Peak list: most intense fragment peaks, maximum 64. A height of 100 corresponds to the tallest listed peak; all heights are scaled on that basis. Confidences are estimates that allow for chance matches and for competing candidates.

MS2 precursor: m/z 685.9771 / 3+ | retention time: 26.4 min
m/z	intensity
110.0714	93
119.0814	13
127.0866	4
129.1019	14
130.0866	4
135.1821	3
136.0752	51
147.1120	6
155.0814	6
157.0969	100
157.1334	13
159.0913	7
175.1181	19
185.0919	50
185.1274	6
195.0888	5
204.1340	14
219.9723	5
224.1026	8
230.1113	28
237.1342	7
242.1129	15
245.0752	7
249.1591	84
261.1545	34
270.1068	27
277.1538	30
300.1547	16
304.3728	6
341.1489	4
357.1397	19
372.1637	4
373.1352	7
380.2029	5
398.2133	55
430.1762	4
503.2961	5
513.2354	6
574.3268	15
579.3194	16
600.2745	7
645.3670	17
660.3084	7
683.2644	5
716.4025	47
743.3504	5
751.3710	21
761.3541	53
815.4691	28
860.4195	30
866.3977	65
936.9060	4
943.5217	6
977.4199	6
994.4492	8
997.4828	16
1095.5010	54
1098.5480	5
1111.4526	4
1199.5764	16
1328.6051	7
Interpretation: SPGDANWETTHVTFDHGGK (prob. 99%)
Molecular formula: C89H126N26O31
Precursor error: +0.6 ppm
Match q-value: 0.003
Observed mass: 2054.909 Da
Residues whose order the peaks leave open: S1-P2, A5-W7
Peaks accounted for:
110.0714	93	imm H
119.0814	13	unassigned
127.0866	4	internal PG-CO
129.1019	14	y1-H2O
130.0866	4	y1-NH3
135.1821	3	unassigned
136.0752	51	unassigned
147.1120	6	y1
155.0814	6	internal PG
157.0969	100	a2
157.1334	13	unassigned
159.0913	7	imm W
175.1181	19	unassigned
185.0919	50	b2
185.1274	6	unassigned
195.0888	5	internal HG
204.1340	14	y2
219.9723	5	unassigned
224.1026	8	b3-H2O
230.1113	28	unassigned
237.1342	7	internal HV
242.1129	15	b3
245.0752	7	unassigned
249.1591	84	unassigned
261.1545	34	y3
270.1068	27	internal PGD
277.1538	30	unassigned
300.1547	16	unassigned
304.3728	6	unassigned
341.1489	4	unassigned
357.1397	19	b4
372.1637	4	internal ANW
373.1352	7	unassigned
380.2029	5	y4-H2O
398.2133	55	y4
430.1762	4	unassigned
503.2961	5	unassigned
513.2354	6	y5
574.3268	15	unassigned
579.3194	16	unassigned
600.2745	7	unassigned
645.3670	17	unassigned
660.3084	7	y6
683.2644	5	unassigned
716.4025	47	unassigned
743.3504	5	y7-H2O
751.3710	21	unassigned
761.3541	53	y7
815.4691	28	unassigned
860.4195	30	y8
866.3977	65	unassigned
936.9060	4	unassigned
943.5217	6	unassigned
977.4199	6	unassigned
994.4492	8	unassigned
997.4828	16	y9
1095.5010	54	unassigned
1098.5480	5	unassigned
1111.4526	4	unassigned
1199.5764	16	y11
1328.6051	7	y12

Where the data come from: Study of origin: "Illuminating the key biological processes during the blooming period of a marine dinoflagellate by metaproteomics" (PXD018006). Organism(s): Prorocentrum donghaiense. Experimental condition: material: cells (field phytoplankton); setting: coastal sea, dinoflagellate bloom area; extract: tryptic peptides, high-pH reversed-phase fraction. Proteins were digested with trypsin. Run on Q Exactive HF, fragmented with HCD.